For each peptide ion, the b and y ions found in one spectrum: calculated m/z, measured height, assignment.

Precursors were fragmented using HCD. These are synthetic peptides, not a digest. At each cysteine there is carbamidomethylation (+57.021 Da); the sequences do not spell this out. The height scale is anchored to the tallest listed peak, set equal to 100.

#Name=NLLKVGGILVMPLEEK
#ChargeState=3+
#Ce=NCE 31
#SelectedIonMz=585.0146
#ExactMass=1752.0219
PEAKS
147.113=2% y1+
228.134=2% b2+
276.155=6% y2+
308.171=13% y5++
341.218=2% b3+
373.691=8% y6++
398.258=3% b8++
405.198=8% y3+
454.800=6% b9++
469.313=5% b4+
504.334=2% b10++
518.282=5% y4+
568.382=6% b5+
615.335=100% y5+
625.403=3% b6+
682.425=21% b7+
746.375=64% y6+
795.509=48% b8+
845.444=46% y7+
908.593=32% b9+
958.528=13% y8+
1007.661=10% b10+
1185.655=1% y11+
$$$$

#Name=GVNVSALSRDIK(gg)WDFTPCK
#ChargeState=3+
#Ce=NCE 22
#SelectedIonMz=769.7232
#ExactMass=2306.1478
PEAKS
147.113=6% y1+
157.097=10% b2+
271.140=35% b3+
370.208=16% b4+
404.196=13% y3+
457.241=3% b5+
505.244=5% y4+
528.278=5% b6+
598.282=7% y8++
641.362=6% b7+
652.312=10% y5+
654.824=5% y9++
767.339=13% y6+
790.388=4% y11++
828.429=5% b14++
833.904=19% y12++
890.446=20% y13++
901.963=4% b15++
925.965=32% y14++
952.487=8% b16++
953.419=20% y7+
969.481=100% y15++
999.522=7% b10+
1019.015=27% y16++
1076.036=27% y17++
1112.606=10% b11+
1195.556=4% y8+
$$$$

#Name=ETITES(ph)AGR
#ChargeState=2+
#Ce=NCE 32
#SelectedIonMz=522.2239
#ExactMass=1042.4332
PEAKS
175.119=21% y1+
231.098=40% b2+
232.140=18% y2+
303.178=24% y3+
350.637=25% y6++
407.179=7% y7++
445.229=3% b4+
470.176=34% y4+
599.219=13% y5+
700.266=100% y6+
813.350=25% y7+
$$$$

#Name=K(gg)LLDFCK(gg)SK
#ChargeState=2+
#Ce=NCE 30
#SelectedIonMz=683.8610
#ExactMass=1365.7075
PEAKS
147.113=5% y1+
234.145=9% y2+
356.229=20% b2+
469.313=24% b3+
476.283=11% y3+
584.340=6% b4+
636.313=16% y4+
731.409=3% b5+
783.382=27% y5+
891.439=3% b6+
898.409=54% y6+
1011.493=100% y7+
1124.577=24% y8+
1133.577=3% b7+
1220.609=2% b8+
$$$$

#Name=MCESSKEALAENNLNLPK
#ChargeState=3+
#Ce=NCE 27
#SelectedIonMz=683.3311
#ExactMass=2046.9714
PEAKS
147.113=27% y1+
244.166=100% y2+
292.078=65% b2+
357.250=19% y3+
421.121=15% b3+
426.665=8% b7++
462.184=23% b8++
471.293=23% y4+
508.153=8% b4+
518.726=23% b9++
554.244=15% b10++
584.377=19% y5+
598.835=23% y11++
618.765=8% b11++
698.420=19% y6+
732.808=8% b13++
770.920=8% y14++
789.350=12% b14++
812.462=50% y7+
814.436=23% y15++
852.323=8% b7+
878.957=73% y16++
902.914=15% b16++
923.360=38% b8+
941.505=62% y8+
958.973=65% y17++
1012.542=58% y9+
1036.444=23% b9+
1107.481=8% b10+
1125.626=12% y10+
1196.663=12% y11+
1236.524=8% b11+
$$$$

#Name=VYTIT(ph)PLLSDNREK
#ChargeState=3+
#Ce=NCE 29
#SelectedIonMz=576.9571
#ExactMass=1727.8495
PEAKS
147.113=14% y1+
263.139=35% b2+
273.653=4% y4++
364.187=9% b3+
374.683=7% y6++
431.225=7% y7++
487.767=4% y8++
536.293=65% y9++
546.299=19% y4+
626.800=16% y10++
661.326=11% y5+
683.342=16% y11++
733.866=100% y12++
748.358=50% y6+
815.398=31% y13++
861.442=28% y7+
974.527=7% y8+
1071.579=46% y9+
$$$$

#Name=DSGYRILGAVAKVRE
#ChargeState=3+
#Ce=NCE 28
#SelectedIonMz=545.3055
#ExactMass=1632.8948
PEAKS
148.060=3% y1+
203.066=12% b2+
266.166=9% y4++
290.130=3% b5++
301.685=37% y5++
304.162=4% y2+
346.672=5% b6++
351.219=31% y6++
386.737=12% y7++
403.230=33% y3+
415.248=15% y8++
431.725=10% b8++
467.243=26% b9++
471.790=8% y9++
516.777=9% b10++
528.332=3% y10++
531.325=53% y4+
552.296=4% b11++
579.252=6% b5+
602.362=100% y5+
606.383=5% y11++
687.914=8% y12++
692.336=15% b6+
701.430=20% y6+
716.425=47% y13++
772.468=4% y7+
805.420=9% b7+
829.489=17% y8+
862.442=15% b8+
933.479=58% b9+
942.573=1% y9+
1032.547=15% b10+
1103.584=9% b11+
$$$$

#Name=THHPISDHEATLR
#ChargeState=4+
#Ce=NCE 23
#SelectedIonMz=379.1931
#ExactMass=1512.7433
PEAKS
175.119=14% y1+
188.590=13% b3++
195.129=3% y3++
230.648=2% y4++
239.114=26% b2+
288.203=9% y2+
293.658=5% b5++
295.169=2% y5++
309.147=27% b8+++
352.162=38% b9+++
363.698=16% y6++
375.841=13% b10+++
376.173=41% b3+
380.200=100% y10+++
389.251=24% y3+
394.688=7% b7++
421.212=2% y7++
425.886=8% y11+++
460.288=30% y4+
463.217=13% b8++
464.728=31% y8++
471.573=20% y12+++
521.270=9% y9++
527.739=1% b9++
569.796=12% y10++
589.330=11% y5+
788.369=3% b7+
928.448=2% y8+
$$$$